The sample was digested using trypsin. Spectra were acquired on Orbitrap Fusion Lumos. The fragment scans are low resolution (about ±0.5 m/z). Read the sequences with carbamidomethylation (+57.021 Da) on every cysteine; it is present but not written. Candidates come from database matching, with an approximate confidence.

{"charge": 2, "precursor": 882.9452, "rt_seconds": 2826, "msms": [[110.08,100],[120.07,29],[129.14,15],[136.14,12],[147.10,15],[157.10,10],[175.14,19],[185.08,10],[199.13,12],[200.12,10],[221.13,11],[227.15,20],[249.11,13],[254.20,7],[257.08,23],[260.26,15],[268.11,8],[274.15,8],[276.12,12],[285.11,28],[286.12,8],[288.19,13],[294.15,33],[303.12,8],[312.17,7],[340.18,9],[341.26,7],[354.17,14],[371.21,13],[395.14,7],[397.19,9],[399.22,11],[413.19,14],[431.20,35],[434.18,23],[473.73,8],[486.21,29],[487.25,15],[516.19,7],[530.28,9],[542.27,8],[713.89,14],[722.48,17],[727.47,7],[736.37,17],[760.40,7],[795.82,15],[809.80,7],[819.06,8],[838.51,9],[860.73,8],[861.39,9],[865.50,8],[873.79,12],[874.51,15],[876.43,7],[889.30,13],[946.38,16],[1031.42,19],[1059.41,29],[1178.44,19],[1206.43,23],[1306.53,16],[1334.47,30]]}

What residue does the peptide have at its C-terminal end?
The residue is lysine (K).

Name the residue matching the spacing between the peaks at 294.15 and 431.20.
A difference of 137.05 is observed; it matches histidine (H), residue mass 137.06.

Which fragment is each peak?
147.10: y1 +K | 294.15: y2 +F | 431.20: y3 +H | 876.43: y7 | 434.18: b3 +YNR | 760.40: b6 +PTQ | 889.30: b7 +E | 946.38: b8 +G | 473.73: b8^2 | 1059.41: b9 +L | 530.28: b9^2 | 1206.43: b10 +F | 1334.47: b11 +Q | 809.80: b13^2 +HF | 129.14: y1-H2O | 276.12: y2-H2O | 413.19: y3-H2O | 542.27: y4-NH3 | 727.47: b12-H2O^2 | 861.39: a7 | 873.79: p-H2O^2 | 110.08: imm(H) | 120.07: imm(F)

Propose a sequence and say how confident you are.
YNRPTQEGLFQHFK
Confidence: 0.99